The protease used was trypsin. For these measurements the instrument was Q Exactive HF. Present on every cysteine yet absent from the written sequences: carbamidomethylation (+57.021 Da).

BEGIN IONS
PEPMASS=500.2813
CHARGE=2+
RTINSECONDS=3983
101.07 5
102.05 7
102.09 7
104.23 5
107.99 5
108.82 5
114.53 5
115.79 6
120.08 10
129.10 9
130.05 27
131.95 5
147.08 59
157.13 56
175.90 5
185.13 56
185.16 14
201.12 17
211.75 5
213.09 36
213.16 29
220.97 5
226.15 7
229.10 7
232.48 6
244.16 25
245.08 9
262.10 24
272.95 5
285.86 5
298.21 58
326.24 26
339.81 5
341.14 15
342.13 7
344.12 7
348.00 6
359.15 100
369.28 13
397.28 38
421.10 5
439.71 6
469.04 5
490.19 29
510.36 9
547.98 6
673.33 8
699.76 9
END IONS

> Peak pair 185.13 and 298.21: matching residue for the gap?
Peak-to-peak difference 113.08; matches leucine or isoleucine (L/I), residue mass 113.08.

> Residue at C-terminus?
Q = glutamine.

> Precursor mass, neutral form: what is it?
A neutral mass of 998.548 Da follows from (m/z − 1.00728) × 2.

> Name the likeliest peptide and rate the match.
- AILVIMPDQ	99%

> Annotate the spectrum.
immonium Q at 101.07, y1-NH3 at 130.05, y1 at 147.08, a2 at 157.13, b2 at 185.13, internal-LV-CO at 185.16, internal-PD at 213.09, internal-LV at 213.16, internal-MP at 229.10, y2-NH3 at 245.08, y2 at 262.10, b3 at 298.21, internal-ILV at 326.24, y3-H2O at 341.14, y3-NH3 at 342.13, internal-MPD at 344.12, y3 at 359.15, a4 at 369.28, b4 at 397.28, y4 at 490.19, b5 at 510.36

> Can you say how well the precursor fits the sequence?
Compared with the calculated m/z (500.2808), the error amounts to +1.0 ppm.

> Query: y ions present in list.
y1, y2, y3 and y4.

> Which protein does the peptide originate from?
Uncharacterized protein LOC116306312 (LOC116306312, A0A6P8J3P4, Actinia tenebrosa), residues 697 to 705.

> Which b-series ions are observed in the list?
b2, b3, b4 and b5.